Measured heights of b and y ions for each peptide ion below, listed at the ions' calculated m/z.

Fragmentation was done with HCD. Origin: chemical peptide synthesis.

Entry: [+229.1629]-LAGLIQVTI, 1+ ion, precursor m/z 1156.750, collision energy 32
233.1496 2 y2
343.2543 23 b1
414.2914 24 b2
471.3128 40 b3
584.3969 96 b4
697.4810 71 b5
825.5396 100 b6
924.6080 46 b7
1025.6556 17 b8

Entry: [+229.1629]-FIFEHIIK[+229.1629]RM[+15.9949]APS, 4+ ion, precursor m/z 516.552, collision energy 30
203.1026 19 y2
274.1397 4 y3
377.2386 13 b1
433.2586 45 y9+++
452.2499 98 b5++
467.7707 6 y6++
476.2728 7 y10+++
490.3227 54 b2
508.7920 17 b6++
524.3127 95 y7++
548.3448 4 b9+++
580.8548 100 y8++
597.3566 7 b10+++
621.0356 14 b11+++
637.3911 43 b3
649.3842 58 y9++
713.9055 15 y10++
766.4337 71 b4
787.4398 4 y11++
903.4926 6 b5

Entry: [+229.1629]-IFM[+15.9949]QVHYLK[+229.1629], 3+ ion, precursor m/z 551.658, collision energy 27
343.2543 4 b1
376.2757 40 y1
395.2447 74 y4++
444.7789 10 y5++
489.3598 82 y2
501.2756 92 b6++
582.8073 45 b7++
637.3581 13 b3
639.3493 15 b8++
652.4232 100 y3
655.8600 6 y8++
765.4167 28 b4
789.4821 40 y4
864.4851 31 b5

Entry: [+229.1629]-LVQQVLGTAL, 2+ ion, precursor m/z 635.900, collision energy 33
132.1019 7 y1
203.1390 24 y2
304.1867 4 y3
343.2543 5 b1
361.2082 4 y4
442.3227 15 b2
474.2922 4 y5
570.3813 23 b3
698.4398 91 b4
797.5082 100 b5
910.5923 33 b6
967.6138 14 b7
1068.6615 6 b8
1139.6986 1 b9

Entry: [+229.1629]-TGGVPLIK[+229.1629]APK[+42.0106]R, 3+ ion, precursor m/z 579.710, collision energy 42
175.1190 49 y1
331.2179 15 b1
345.2245 2 y2
388.2393 6 b2
435.7898 6 y5++
442.2773 24 y3
445.2608 52 b3
492.3318 7 y6++
513.3143 26 y4
544.3292 100 b4
548.8738 3 y7++
597.4002 68 y8++
612.9077 41 b8++
641.3820 5 b5
646.9344 2 y9++
648.4262 18 b9++
675.4451 3 y10++
703.9559 11 y11++
754.4661 34 b6
782.0054 10 b11++
867.5501 9 b7
870.5723 18 y5
983.6563 8 y6
1096.7404 4 y7
1193.7931 34 y8

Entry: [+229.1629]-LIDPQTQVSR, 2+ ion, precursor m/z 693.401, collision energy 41
175.1190 15 y1
262.1510 4 y2
343.2543 27 b1
361.2194 2 y3
456.3383 12 b2
489.2780 2 y4
571.3653 58 b3
590.3256 3 y5
668.4180 2 b4
718.3842 1 y6
796.4766 6 b5
815.4370 100 y7
897.5243 2 b6
930.4639 2 y8
1025.5829 1 b7
1043.5480 2 y9

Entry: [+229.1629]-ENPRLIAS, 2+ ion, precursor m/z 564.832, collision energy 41
106.0499 8 y1
177.0870 6 y2
359.2128 27 b1
363.7084 46 b4++
420.2505 13 b5++
473.2557 100 b2
476.7925 14 b6++
512.3110 13 b7++
570.3085 4 b3
656.4090 28 y6
770.4519 28 y7
839.4937 6 b5

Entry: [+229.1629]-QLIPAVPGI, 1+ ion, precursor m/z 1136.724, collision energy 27
286.1761 9 y3
358.2288 5 b1
385.2445 1 y4
471.3128 21 b2
553.3344 6 y6
584.3969 100 b3
666.4185 1 y7
681.4497 2 b4
752.4868 20 b5
851.5552 83 b6
1005.6295 1 b8